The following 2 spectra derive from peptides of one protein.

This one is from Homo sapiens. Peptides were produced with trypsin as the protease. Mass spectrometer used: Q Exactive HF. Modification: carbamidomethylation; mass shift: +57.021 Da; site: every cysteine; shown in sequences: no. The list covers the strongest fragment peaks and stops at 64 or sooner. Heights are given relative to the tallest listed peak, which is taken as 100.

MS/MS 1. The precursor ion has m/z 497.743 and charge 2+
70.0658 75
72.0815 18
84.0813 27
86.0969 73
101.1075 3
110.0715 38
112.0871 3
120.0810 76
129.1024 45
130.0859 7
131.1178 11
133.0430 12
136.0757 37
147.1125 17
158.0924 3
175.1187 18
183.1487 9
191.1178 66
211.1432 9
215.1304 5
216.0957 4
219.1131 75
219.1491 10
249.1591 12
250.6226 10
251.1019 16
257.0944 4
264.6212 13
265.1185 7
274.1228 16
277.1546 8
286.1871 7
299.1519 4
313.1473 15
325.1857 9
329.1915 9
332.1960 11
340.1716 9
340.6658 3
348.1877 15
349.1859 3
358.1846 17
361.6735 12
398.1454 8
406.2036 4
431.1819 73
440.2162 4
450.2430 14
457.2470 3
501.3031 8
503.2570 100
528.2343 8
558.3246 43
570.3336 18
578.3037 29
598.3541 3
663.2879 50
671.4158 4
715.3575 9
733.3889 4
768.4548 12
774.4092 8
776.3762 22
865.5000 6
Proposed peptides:
1) AFICPGSSR, 0.99
Marked peaks: 175.1187 = y_1 +R | 349.1859 = y_3 +SS | 406.2036 = y_4 +G | 503.2570 = y_5 +P | 663.2879 = y_6 +C | 776.3762 = y_7 +I | 219.1131 = b_2 +AF | 332.1960 = b_3 +I | 158.0924 = y_1-NH3 | 191.1178 = a_2 | 274.1228 = internal-IC | 70.0658 = immonium P | 86.0969 = immonium L/I | 112.0871 = immonium R-NH3 | 120.0810 = immonium F | 133.0430 = immonium C(cam)

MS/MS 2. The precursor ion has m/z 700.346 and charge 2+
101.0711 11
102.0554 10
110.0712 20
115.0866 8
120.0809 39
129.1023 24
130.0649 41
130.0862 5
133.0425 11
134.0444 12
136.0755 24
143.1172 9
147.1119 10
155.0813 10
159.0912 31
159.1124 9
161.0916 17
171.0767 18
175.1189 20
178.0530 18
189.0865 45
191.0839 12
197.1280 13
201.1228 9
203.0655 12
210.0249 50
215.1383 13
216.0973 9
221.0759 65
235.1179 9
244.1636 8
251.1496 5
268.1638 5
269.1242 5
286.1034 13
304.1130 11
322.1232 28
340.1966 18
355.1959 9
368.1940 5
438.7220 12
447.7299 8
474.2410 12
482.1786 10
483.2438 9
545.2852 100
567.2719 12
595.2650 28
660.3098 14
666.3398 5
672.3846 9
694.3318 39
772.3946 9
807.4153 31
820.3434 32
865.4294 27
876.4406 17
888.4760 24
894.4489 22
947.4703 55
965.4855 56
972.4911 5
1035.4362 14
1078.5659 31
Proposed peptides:
1) CSPHLVLSALTSD, 0.99
Marked peaks: 134.0444 = y_1 +D | 221.0759 = y_2 +S | 322.1232 = y_3 +T | 482.1786 = b_4 | 595.2650 = b_5 +L | 694.3318 = b_6 +V | 807.4153 = b_7 +L | 894.4489 = b_8 +S | 447.7299 = b_8(2+) | 965.4855 = b_9 +A | 483.2438 = b_9(2+) | 1078.5659 = b_10 +L | 203.0655 = y_2-H2O | 304.1130 = y_3-H2O | 876.4406 = b_8-H2O | 438.7220 = b_8-H2O(2+) | 947.4703 = b_9-H2O | 474.2410 = b_9-H2O(2+) | 133.0425 = a_1 | 567.2719 = a_5 | 666.3398 = a_6 | 110.0712 = immonium H

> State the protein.
Hemopexin (HPX, P02790).

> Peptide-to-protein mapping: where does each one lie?
CSPHLVLSALTSD (257-269), AFICPGSSR (363-371).

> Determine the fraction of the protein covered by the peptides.
The protein has 462 residues and they cover 22 of them (5%).